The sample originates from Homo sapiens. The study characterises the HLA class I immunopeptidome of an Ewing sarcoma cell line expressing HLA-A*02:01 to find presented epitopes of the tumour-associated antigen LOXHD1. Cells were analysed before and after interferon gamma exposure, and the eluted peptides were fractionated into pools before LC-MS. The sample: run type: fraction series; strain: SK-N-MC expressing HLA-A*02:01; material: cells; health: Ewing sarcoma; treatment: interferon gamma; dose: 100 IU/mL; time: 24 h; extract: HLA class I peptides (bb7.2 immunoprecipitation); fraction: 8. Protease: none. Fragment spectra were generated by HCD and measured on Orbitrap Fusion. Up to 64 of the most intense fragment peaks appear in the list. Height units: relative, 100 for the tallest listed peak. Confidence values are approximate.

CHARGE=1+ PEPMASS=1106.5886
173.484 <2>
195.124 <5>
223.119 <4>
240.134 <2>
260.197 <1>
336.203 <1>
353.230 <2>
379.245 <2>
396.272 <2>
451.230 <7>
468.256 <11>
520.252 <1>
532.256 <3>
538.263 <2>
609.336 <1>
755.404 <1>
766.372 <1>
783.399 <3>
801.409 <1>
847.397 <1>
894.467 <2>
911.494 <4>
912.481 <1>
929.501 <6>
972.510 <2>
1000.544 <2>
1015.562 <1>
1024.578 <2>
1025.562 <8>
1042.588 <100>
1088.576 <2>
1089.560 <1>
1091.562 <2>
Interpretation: RM[Oxidation]LDSVEKL - probable
Elemental formula: C46H83N13O16S; Monoisotopic mass: 1105.5801 Da; Precursor mass error: +1.1 ppm; Bond coverage: 2 of 8; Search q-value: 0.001; Protein match: Nck-associated protein 1-like (NCKAP1L, P55160); Residues: 523-531; Organism: Homo sapiens; Measured neutral mass: 1105.581 Da; Stretches of unproven order: R1-D4, S5-E7, K8-L9
Peak identities: p-64 1042.588; b4-64 468.256; b8-64 911.494; b7-64 783.399; b4 532.256; p-18 1088.576; b3-64 353.230; p-17 1089.560; b7 847.397; y2 260.197